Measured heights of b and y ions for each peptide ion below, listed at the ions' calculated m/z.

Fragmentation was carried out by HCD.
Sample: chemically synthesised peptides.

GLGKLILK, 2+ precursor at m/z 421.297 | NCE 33
- 147.113 (570) y1
- 171.113 (210) b2
- 228.134 (60) b3
- 260.197 (300) y2
- 336.244 (210) y6++
- 356.229 (40) b4
- 373.281 (160) y3
- 392.786 (190) y7++
- 469.313 (240) b5
- 486.365 (280) y4
- 582.397 (360) b6
- 614.460 (110) y5
- 671.481 (1000) y6
- 695.481 (130) b7

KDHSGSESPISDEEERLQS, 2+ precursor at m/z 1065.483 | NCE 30
- 381.188 (200) b3
- 468.220 (133) b4
- 503.294 (133) y4
- 632.336 (133) y5
- 741.316 (133) b7
- 828.348 (200) b8
- 890.421 (200) y7
- 892.390 (67) b16++
- 943.922 (1000) y17++
- 948.932 (67) b17++
- 1001.435 (200) y18++
- 1005.448 (67) y8
- 1012.961 (333) b18++
- 1092.480 (200) y9
- 1240.544 (67) b12
- 1302.617 (267) y11
- 1389.649 (133) y12

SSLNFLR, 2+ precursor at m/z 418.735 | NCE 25
- 175.071 (190) b2
- 175.119 (100) y1
- 288.155 (20) b3
- 288.203 (100) y2
- 331.703 (60) y5++
- 375.219 (40) y6++
- 402.198 (20) b4
- 435.271 (280) y3
- 549.314 (1000) y4
- 662.398 (540) y5
- 749.430 (90) y6

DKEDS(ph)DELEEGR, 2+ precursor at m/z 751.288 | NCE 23
- 232.140 (330) y2
- 244.129 (380) b2
- 361.183 (190) y3
- 373.172 (230) b3
- 488.199 (390) b4
- 490.226 (230) y4
- 603.310 (230) y5
- 693.775 (1000) y11++
- 732.352 (390) y6
- 847.379 (200) y7
- 1012.351 (220) b8
- 1014.378 (370) y8
- 1129.405 (220) y9
- 1141.393 (180) b9
- 1258.447 (310) y10
- 1270.436 (180) b10

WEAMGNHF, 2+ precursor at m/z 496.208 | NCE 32
- 166.086 (70) y1
- 303.145 (830) y2
- 316.129 (420) b2
- 387.166 (170) b3
- 417.188 (130) y3
- 474.210 (830) y4
- 605.250 (370) y5
- 676.287 (1000) y6
- 805.330 (480) y7